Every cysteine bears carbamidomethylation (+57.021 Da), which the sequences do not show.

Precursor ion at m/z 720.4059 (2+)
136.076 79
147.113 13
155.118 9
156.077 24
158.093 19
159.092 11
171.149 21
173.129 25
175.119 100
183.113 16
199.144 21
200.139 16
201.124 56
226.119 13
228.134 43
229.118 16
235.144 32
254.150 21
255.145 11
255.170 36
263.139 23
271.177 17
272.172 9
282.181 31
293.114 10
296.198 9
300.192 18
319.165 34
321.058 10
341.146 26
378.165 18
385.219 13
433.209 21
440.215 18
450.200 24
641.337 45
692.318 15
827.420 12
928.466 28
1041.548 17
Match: VVTVLTWPGTNPR (99%)
PTMs: none
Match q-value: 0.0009
Neutral mass: 1438.797 Da
What each peak is: {"y1": 175.119, "y2": 272.172, "y6": 641.337, "y7": 827.420, "y8": 928.466, "y9": 1041.548, "b2": 199.144, "b3": 300.192, "y1-17": 158.093, "y2-17": 255.145, "b3-18": 282.181, "a2": 171.149, "imm(W)": 159.092}

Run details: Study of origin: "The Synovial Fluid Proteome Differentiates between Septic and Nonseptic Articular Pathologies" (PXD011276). Species of origin: Equus caballus. Protein digestion was performed with trypsin. MS/MS acquired on Q Exactive.